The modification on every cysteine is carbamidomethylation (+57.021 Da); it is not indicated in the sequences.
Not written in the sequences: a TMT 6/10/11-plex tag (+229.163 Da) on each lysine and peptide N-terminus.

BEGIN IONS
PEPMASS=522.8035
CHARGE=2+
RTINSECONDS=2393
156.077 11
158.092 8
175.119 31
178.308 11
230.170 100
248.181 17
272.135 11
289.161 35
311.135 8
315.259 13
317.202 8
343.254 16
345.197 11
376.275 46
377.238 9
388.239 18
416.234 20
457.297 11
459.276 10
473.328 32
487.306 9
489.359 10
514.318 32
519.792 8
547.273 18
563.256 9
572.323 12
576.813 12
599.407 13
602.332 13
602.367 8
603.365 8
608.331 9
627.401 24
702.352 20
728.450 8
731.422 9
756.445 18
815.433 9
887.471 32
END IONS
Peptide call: INGLENR
Reliability: 0.98
Monoisotopic mass: 1043.5926 Da
Precursor mass error: -0.2 ppm
Intensity explained: 48%
Bonds covered: 6 of 6
Precursor neutral mass: 1043.592 Da
Order not fixed by the main ion series: none
Ion assignments: 158.09 (y1-NH3), 175.12 (y1), 230.17 (cleaved tag), 272.14 (y2-NH3), 289.16 (y2), 315.26 (a1), 343.25 (b1), 457.30 (b2), 514.32 (b3), 599.41 (a4), 627.40 (b4), 702.35 (y6), 728.45 (a5), 756.45 (b5)

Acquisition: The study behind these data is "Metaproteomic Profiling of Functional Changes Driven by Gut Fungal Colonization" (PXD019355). The sample originates from Mus musculus. The proteins had been digested by trypsin. For these measurements the instrument was Orbitrap Fusion Lumos and fragmentation was done by HCD.